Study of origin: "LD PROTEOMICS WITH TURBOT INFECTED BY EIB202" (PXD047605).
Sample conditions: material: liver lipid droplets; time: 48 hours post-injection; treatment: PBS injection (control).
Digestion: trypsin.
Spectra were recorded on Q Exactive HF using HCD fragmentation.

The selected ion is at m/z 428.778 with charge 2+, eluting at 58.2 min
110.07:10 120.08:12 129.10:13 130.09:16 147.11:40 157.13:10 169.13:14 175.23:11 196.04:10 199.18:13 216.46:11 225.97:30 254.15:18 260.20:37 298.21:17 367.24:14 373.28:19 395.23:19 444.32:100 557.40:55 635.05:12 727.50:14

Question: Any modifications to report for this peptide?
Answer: Modifications to report: none.

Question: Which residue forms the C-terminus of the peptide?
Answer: Lysine, symbol K.

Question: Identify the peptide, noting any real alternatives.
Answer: EGILALLK
Match probability: 0.98

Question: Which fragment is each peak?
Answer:
y1-H2O: 129.10
y1-NH3: 130.09
y1: 147.11
y2: 260.20
internal ILA: 298.21
y3: 373.28
b4-H2O: 395.23
y4: 444.32
y5: 557.40

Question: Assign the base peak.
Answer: What appears at m/z 444.32 is y4, namely the last 4 residues (ALLK), charge 1+.

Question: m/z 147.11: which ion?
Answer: m/z 147.11 is labelled y1, which refers to the last residue (K), charge 1+.

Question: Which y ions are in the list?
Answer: y1, y2, y3, y4 and y5.